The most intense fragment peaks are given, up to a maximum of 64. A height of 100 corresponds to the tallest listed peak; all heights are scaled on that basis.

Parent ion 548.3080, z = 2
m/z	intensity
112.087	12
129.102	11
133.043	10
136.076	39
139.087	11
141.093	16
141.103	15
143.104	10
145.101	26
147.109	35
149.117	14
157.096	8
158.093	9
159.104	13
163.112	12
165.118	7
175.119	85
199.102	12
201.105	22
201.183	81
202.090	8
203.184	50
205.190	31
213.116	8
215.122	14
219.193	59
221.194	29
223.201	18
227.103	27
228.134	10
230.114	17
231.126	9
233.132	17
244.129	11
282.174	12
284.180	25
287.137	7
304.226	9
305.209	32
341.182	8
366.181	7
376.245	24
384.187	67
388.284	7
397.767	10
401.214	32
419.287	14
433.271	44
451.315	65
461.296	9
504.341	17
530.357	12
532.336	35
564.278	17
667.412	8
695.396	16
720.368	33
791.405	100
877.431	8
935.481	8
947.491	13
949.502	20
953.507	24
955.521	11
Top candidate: [iTRAQ8plex]-AGVYPER (fairly high, 95%)
Mods: an iTRAQ 8-plex tag on the N-terminus
Elemental formula: C42[13C]7H78N13[15N]O14
Mass error: -1.2 ppm
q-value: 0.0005
Precursor neutral mass: 1094.601 Da
What each peak is:
* 112.087 = immonium R-NH3
* 136.076 = immonium Y
* 158.093 = y1-NH3
* 175.119 = y1
* 287.137 = y2-NH3
* 376.245 = b1
* 384.187 = y3-NH3
* 401.214 = y3
* 433.271 = b2
* 504.341 = a3
* 532.336 = b3
* 564.278 = y4
* 667.412 = a4
* 695.396 = b4
* 720.368 = y6

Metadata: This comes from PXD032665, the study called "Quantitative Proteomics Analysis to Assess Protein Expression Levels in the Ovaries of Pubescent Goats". The sample derives from Capra hircus. Sample conditions: strain: Anhui white goat; material: ovary; itraq mix: prepubertal and pubertal ovaries. Protease: trypsin. Acquisition instrument: Q Exactive HF.